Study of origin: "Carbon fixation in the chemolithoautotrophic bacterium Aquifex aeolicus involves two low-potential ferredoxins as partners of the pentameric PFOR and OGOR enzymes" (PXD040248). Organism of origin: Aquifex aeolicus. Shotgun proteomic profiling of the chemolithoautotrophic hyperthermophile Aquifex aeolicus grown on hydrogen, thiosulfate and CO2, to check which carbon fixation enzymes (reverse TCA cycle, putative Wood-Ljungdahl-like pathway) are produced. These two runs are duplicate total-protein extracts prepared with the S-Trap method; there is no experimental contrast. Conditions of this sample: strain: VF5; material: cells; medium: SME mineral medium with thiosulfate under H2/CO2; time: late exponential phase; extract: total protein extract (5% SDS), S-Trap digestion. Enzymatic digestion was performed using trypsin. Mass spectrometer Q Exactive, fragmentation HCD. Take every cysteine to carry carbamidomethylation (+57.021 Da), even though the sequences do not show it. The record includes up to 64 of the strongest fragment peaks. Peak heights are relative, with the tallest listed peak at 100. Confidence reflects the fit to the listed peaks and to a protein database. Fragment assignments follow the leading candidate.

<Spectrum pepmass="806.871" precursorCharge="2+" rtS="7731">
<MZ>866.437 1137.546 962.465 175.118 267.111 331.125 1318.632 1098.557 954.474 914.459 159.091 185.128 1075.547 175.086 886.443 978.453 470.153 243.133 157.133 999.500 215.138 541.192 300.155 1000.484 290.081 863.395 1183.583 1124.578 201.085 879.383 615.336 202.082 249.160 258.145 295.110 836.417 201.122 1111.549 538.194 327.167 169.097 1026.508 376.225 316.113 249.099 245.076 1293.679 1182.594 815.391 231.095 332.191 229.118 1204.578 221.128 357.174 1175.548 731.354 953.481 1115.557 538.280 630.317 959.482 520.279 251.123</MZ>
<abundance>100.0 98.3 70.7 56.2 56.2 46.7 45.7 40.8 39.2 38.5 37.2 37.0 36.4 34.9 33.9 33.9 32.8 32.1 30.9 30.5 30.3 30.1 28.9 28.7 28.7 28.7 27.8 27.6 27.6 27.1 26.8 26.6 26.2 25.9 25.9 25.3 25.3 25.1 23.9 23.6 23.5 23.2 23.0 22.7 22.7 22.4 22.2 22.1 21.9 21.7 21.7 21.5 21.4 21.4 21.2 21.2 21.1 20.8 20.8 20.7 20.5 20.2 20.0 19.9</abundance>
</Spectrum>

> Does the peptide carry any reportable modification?
Yes, oxidation on M1.

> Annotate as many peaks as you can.
175.118 = y1 +R | 863.395 = y7 | 962.465 = y8 +V | 1075.547 = y9 +I | 538.280 = y9++ | 1204.578 = y10 +E | 1318.632 = y11 +N | 295.110 = b2 +M[+15.9949]F | 538.194 = b4 +NE | 731.354 = y6-NH3 | 267.111 = a2

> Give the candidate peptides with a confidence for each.
M[+15.9949]FNEIVDEEIAMR [99%]

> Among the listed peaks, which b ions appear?
b2 and b4.